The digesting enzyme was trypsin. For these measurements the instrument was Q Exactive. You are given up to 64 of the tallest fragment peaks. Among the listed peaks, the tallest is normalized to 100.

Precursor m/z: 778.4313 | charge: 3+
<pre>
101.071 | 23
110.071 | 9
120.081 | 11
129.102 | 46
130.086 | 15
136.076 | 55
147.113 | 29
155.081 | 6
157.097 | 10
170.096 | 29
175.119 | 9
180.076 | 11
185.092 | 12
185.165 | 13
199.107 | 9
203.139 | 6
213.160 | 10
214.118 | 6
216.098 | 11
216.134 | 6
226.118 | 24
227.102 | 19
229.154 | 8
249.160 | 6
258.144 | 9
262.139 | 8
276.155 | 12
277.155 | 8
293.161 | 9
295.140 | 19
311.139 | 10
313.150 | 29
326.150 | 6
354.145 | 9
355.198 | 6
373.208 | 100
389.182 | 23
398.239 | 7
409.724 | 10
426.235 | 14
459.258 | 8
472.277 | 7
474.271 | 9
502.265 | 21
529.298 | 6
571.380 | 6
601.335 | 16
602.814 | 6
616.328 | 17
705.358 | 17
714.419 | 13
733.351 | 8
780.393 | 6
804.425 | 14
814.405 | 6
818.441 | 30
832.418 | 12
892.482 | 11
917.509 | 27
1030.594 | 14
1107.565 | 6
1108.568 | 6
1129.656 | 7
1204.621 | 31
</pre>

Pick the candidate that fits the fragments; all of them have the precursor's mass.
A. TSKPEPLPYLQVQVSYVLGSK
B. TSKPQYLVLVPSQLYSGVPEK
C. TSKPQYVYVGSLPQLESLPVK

Final answer: B, TSKPQYLVLVPSQLYSGVPEK. The matched b and y ions number 1 for A, 17 for B and 3 for C.

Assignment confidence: firm
Peak identities: y3+ 373.208, imm. Y 136.076, y1-H2O+ 129.102, y11+ 1204.621, b7+ 818.441, internal PSQ 313.150, y1+ 147.113, b8+ 917.509, internal PQ 226.118, internal PQY 389.182, imm. Q 101.071, internal PQYL 502.265, internal PSQ-H2O 295.140, internal PE 227.102, b6+ 705.358, y6+ 616.328, internal PQYLV 601.335, y1-NH3+ 130.086, internal PSQL 426.235, b9+ 1030.594, internal LV-CO 185.165, internal PQYLVL 714.419, internal PS 185.092, y2+ 276.155, internal SQ 216.098, y8+ 892.482, internal LV 213.160, b7++ 409.724, internal GV 157.097, b4-NH3++ 199.107, y2-H2O+ 258.144, b8++ 459.258, internal YL 277.155, y4+ 472.277, b10+ 1129.656, y10+ M+1 1108.568, internal SK 216.134, y10+ 1107.565, y5+ 529.298, internal YL-CO 249.160, y11++ 602.814, y3-H2O+ 355.198